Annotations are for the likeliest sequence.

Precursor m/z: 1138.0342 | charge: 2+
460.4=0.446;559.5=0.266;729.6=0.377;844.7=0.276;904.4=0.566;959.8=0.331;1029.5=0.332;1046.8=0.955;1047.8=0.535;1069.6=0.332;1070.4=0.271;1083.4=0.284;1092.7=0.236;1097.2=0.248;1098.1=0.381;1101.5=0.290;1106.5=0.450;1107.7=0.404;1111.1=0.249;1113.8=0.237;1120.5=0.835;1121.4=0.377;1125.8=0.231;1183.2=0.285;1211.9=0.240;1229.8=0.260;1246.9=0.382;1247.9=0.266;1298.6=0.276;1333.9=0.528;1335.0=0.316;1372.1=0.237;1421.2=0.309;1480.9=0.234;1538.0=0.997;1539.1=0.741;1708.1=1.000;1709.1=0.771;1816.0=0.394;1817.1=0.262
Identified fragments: 1708.1 = y17, 1538.0 = y15, 1046.8 = y10, 1709.1 = y17 isotope, 1539.1 = y15 isotope, 904.4 = y18^2, 1047.8 = y10 isotope, 1333.9 = y13, 460.4 = y4, 1816.0 = b18, 1246.9 = y12, 729.6 = y7, 959.8 = y9, 1335.0 = y13 isotope, 844.7 = y8, 559.5 = y5, 1247.9 = y12 isotope, 1817.1 = b18 isotope, 1229.8 = b12, 1211.9 = b12-H2O, 1480.9 = y14
Rank 1: MSSYVGLGM(+15.99)SSLSDDGLVGVER
Est. probability: 0.99
Modifications: oxidation on M9 | Theoretical neutral mass: 2274.0508 Da | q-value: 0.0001 | Organism: Selaginella moellendorffii | Measured neutral mass: 2274.054 Da | Residues the ladder does not order: M1-Y4, G6-L7, S11-L12, G16-L17, G19-R22

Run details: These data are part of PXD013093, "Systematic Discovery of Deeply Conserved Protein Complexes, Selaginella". The sample analysed here came from Selaginella moellendorffii. Conditions of this sample: run type: fraction series; material: green tissue; extract: native protein extract, size exclusion chromatography; fraction: SEC fraction 20. Proteins were cut into peptides with trypsin. The instrument was Orbitrap Fusion Lumos. Expect fragment mass errors of up to 0.5 m/z.